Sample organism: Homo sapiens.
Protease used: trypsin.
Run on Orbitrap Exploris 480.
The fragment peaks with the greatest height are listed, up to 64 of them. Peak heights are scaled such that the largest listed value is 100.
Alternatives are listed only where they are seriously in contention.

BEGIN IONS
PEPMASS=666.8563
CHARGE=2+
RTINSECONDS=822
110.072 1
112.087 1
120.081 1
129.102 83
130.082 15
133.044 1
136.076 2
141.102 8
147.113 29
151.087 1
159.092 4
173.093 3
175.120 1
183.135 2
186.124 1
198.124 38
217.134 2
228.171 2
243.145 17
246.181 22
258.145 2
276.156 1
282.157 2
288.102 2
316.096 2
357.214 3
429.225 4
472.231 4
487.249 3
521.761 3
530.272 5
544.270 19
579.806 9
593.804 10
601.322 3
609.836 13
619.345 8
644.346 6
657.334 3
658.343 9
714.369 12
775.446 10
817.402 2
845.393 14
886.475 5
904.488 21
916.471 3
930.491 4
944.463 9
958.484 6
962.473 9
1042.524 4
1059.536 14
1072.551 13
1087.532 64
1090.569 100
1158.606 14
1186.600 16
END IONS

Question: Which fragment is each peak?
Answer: y1 147.113 | y2 246.181 | y5 619.345 | y6 775.446 | y7 904.488 | y8 1090.569 | y9^2 609.836 | b2 243.145 | b3 429.225 | b5 714.369 | b7 958.484 | b8 1087.532 | b8^2 544.270 | b9 1186.600 | b9^2 593.804 | y1-H2O 129.102 | y2-H2O 228.171 | y3-H2O 357.214 | y7-H2O 886.475 | y8-H2O 1072.551 | y9-NH3^2 601.322 | a7 930.491 | a8 1059.536 | a9 1158.606 | precursor-NH3^2 658.343 | internal WER 472.231 | internal ERPF 530.272 | immonium R-NH3 112.087 | immonium F 120.081 | immonium W 159.092

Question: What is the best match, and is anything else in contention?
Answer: [Carbamidomethyl]-GKWERPFEVK
Reliability: 90%

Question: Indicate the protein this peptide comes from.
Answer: Alpha-1-antitrypsin (SERPINA1, P01009), residues 216 to 225.

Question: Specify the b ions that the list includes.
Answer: b2, b3, b5, b7, b8 and b9.

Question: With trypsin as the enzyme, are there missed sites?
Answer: Count: 1. Location: after K2.

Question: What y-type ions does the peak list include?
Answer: y1, y2, y5, y6, y7, y8 and y9.